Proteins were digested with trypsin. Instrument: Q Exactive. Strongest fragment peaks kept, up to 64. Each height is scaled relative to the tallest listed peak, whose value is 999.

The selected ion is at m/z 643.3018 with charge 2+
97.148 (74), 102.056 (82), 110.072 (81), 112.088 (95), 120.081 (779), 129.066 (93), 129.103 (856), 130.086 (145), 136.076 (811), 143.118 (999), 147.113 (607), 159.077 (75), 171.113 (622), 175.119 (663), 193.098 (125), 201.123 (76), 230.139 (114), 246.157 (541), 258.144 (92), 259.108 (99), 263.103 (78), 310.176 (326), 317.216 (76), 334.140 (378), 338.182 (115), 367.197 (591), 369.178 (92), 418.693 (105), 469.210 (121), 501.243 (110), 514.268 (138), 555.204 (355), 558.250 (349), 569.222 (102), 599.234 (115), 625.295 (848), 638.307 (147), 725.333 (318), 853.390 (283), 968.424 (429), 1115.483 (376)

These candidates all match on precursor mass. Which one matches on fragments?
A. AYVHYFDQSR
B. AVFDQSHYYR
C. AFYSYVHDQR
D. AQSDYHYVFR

Answer B: AVFDQSHYYR. For the b and y ions, the match counts are 1 for A, 10 for B, 2 for C and 1 for D.

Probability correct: 99%
Interpreted peaks:
175.119 y1
338.182 y2
501.243 y3
638.307 y4
725.333 y5
853.390 y6
968.424 y7
1115.483 y8
558.250 y8++
171.113 b2
418.693 y6-NH3++
143.118 a2
263.103 int(FD)
110.072 Imm-H
112.088 Imm-R-NH3
120.081 Imm-F
136.076 Imm-Y